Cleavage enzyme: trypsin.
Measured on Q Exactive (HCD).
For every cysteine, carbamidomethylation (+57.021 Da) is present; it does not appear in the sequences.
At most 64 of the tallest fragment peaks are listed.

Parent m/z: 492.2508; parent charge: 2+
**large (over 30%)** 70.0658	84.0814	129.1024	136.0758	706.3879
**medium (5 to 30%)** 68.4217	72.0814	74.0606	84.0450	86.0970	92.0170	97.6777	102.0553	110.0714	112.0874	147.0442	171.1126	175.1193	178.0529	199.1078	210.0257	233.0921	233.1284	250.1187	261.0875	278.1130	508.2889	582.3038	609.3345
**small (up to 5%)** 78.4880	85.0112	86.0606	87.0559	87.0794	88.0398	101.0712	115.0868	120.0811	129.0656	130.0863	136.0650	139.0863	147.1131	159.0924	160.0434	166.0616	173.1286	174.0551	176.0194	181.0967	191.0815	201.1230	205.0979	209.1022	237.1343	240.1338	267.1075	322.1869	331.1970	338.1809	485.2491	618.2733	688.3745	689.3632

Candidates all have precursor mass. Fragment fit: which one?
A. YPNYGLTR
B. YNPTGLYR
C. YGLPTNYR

B, i.e. YNPTGLYR.

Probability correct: 99%
Peaks accounted for: 175.12 -> y_1, 338.18 -> y_2, 508.29 -> y_4, 609.33 -> y_5, 706.39 -> y_6, 278.11 -> b_2, 688.37 -> y_6-H2O, 689.36 -> y_6-NH3, 261.09 -> b_2-NH3, 250.12 -> a_2, 171.11 -> int. GL, 181.10 -> int. PT-H2O, 199.11 -> int. PT, 70.07 -> imm(P), 74.06 -> imm(T), 86.10 -> imm(L/I), 87.06 -> imm(N), 112.09 -> imm(R-NH3), 136.08 -> imm(Y)